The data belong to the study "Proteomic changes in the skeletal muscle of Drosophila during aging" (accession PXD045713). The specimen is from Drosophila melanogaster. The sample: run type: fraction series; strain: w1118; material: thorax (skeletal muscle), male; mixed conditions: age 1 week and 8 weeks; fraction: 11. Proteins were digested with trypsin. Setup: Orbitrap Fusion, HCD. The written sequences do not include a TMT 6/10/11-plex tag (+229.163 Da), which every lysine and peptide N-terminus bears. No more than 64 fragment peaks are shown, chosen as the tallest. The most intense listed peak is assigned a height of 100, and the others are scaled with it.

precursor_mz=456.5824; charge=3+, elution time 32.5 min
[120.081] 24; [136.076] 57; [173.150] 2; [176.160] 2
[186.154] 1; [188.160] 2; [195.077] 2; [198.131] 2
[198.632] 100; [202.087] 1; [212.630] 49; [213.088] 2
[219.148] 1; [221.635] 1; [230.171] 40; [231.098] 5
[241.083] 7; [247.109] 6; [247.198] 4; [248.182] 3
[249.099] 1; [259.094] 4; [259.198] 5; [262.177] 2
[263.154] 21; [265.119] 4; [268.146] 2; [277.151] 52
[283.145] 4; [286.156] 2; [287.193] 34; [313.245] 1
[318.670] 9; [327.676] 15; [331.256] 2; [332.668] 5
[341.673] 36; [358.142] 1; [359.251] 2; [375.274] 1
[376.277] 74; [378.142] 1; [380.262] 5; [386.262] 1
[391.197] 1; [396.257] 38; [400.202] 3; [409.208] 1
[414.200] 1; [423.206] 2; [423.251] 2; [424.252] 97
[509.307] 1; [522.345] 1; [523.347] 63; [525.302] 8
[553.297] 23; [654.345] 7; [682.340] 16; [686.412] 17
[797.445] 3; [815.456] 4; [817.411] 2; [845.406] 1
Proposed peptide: GHEEYFK
Reliability: secure, 99%
Mods: only the fixed ones; Precursor mass error: -2.4 ppm; Matched intensity: 77%; Bonds covered: 6 of 6; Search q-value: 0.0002; Measured neutral mass: 1366.725 Da; Residues the ladder does not order: none
Peak assignments:
mz,ion
424.252,b2
376.277,y1
523.347,y2
136.076,immonium Y
277.151,b3^2
212.630,b2^2
230.171,intact tag
396.257,a2
341.673,b4^2
287.193,b1
120.081,immonium F
553.297,b3
686.412,y3
682.340,b4
525.302,a3
654.345,a4
241.083,int. EE-H2O
259.198,a1
332.668,b4-H2O^2
231.098,int. EE-CO
259.094,int. EE
815.456,y4
797.445,y4-H2O
817.411,a5
359.251,y1-NH3
268.146,b3-H2O^2
423.206,b5^2
262.177,y2^2
845.406,b5
414.200,b5-H2O^2